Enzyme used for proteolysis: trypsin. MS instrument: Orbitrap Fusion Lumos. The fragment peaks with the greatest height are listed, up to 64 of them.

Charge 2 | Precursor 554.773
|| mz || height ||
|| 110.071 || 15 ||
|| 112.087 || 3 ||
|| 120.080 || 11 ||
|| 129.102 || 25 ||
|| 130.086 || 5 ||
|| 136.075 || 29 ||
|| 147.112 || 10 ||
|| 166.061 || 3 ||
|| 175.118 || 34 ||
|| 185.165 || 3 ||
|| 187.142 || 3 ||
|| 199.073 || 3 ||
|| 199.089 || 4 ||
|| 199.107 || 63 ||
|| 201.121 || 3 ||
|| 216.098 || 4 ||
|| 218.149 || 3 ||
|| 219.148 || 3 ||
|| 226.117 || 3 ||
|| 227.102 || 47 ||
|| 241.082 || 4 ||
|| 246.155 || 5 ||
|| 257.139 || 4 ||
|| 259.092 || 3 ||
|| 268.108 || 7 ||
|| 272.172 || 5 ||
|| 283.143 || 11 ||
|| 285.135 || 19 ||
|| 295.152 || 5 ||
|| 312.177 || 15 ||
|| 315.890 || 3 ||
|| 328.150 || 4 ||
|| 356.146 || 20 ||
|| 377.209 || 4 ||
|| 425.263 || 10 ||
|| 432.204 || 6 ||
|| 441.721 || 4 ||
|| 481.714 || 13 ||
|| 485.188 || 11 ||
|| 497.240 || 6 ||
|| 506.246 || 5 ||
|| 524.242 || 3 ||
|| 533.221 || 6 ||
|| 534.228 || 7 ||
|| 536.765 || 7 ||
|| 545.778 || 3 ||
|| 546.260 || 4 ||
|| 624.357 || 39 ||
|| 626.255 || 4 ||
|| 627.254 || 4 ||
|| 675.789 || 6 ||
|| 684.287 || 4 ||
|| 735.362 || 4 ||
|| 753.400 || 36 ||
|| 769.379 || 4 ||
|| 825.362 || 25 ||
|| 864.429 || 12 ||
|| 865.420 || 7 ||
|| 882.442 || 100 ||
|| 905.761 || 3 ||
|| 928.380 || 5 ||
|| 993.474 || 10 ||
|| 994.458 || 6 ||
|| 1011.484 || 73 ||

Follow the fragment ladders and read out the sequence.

Precursor m/z 554.773 at 2+ works out to 1107.531 Da neutral mass.

y series, read from the C-terminus, beginning at water plus a proton (19.018):
y1 175.118: +156.100 = R
y2 312.177: +137.059 = H
y3 425.263: +113.086 = L/I
y5 624.357: +199.094 = a gap that fits A + Q (order open)
y6 753.400: +129.043 = E
y7 882.442: +129.042 = E
y8 1011.484: +129.042 = E
MH+ exceeds the last y ion by 97.05, corresponding to P

b series from the N-terminal end, starting value H+ (1.007):
b2 227.102: +226.095 = a gap that fits E + P (order open)
b3 356.146: +129.044 = E
b4 485.188: +129.042 = E
b6 684.287: +199.099 = a gap that fits A + Q (order open)
End of the b ladder to MH+ - H2O: 406.24 = a stretch of undetermined residues

Result: PEEE{199.099}LHR, incomplete where a mass is shown. L = Leu or Ile.

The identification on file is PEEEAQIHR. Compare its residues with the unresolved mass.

199.099: AQ, 199.096 by calculation
Total: 1107.531 Da calculated, 1107.531 Da from the precursor.

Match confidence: 99%
Assignments: imm H at 110.071; imm R-NH3 at 112.087; y1 at 175.118; a2 at 199.107; b2 at 227.102; internal-EE-H2O at 241.082; internal-EE at 259.092; y2-NH3 at 295.152; y2 at 312.177; a3 at 328.150; b3 at 356.146; y3 at 425.263; y7^2 at 441.721; b4 at 485.188; y8-H2O^2 at 497.240; y8^2 at 506.246; p-NH3^2 at 546.260; y5 at 624.357; b6 at 684.287; y6 at 753.400; y7-H2O at 864.429; y7-NH3 at 865.420; y7 at 882.442; y8-H2O at 993.474; y8-NH3 at 994.458; y8 at 1011.484